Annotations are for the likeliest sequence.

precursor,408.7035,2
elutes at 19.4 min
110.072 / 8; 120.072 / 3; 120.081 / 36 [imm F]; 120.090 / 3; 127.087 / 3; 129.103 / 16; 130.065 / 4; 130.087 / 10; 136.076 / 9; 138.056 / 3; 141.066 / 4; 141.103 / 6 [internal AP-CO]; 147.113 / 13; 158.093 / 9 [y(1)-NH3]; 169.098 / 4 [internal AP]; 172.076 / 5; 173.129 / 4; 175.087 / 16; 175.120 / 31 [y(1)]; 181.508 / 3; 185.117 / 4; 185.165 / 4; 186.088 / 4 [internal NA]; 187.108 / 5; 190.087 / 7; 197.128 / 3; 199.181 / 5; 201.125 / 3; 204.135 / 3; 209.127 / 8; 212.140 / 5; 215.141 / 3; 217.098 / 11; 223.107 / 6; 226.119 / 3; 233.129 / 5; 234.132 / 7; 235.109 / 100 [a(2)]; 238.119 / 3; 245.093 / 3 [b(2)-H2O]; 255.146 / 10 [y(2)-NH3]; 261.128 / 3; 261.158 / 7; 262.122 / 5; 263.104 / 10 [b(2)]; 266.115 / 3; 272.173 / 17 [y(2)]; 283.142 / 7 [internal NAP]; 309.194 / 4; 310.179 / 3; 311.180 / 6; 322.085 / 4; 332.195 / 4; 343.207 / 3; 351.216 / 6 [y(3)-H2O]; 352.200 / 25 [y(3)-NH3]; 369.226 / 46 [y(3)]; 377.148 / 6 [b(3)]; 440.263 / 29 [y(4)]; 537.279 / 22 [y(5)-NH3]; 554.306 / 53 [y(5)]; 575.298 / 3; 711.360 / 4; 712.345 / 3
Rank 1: DFNAPPR, firm, 99%
Modifications: none
Molecular formula: C36H53N11O11
Mass error: -0.2 ppm
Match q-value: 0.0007
Neutral mass: 815.392 Da

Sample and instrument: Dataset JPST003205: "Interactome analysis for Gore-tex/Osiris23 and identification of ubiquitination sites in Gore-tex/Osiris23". The analysed material came from Drosophila melanogaster. Conditions of this sample: strain: Schneider 2 (S2) cells; material: cultured cells; medium: Sf-900II serum-free medium. Proteins were subjected to digestion with trypsin.